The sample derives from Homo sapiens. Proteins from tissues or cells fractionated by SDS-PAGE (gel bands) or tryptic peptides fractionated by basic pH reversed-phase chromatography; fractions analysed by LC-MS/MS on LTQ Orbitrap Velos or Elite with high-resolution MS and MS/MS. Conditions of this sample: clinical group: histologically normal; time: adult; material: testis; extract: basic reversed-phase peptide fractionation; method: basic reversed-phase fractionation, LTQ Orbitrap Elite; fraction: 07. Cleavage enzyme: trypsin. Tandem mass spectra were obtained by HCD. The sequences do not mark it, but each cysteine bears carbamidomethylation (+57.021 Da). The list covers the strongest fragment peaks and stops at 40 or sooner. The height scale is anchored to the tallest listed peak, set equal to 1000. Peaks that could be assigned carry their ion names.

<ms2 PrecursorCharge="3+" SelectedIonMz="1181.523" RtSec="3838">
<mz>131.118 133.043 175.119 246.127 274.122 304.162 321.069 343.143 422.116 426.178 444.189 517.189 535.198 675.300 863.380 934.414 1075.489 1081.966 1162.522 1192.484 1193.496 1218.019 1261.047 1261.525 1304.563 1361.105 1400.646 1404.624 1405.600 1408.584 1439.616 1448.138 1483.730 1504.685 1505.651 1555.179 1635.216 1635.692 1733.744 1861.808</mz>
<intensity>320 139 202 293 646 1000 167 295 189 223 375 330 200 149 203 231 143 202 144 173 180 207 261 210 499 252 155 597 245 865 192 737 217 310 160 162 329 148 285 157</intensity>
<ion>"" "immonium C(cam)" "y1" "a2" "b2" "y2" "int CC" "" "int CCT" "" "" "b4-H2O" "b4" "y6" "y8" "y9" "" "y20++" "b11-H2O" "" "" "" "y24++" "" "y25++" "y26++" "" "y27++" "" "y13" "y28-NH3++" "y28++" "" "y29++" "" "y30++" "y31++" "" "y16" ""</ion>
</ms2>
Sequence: LCCTLSSLSSAAETGRDPLDSEEEATSGAQDER (very high)
Theoretical neutral mass: 3541.5421 Da; Cleavages seen: 16 of 32; Taxon: Homo sapiens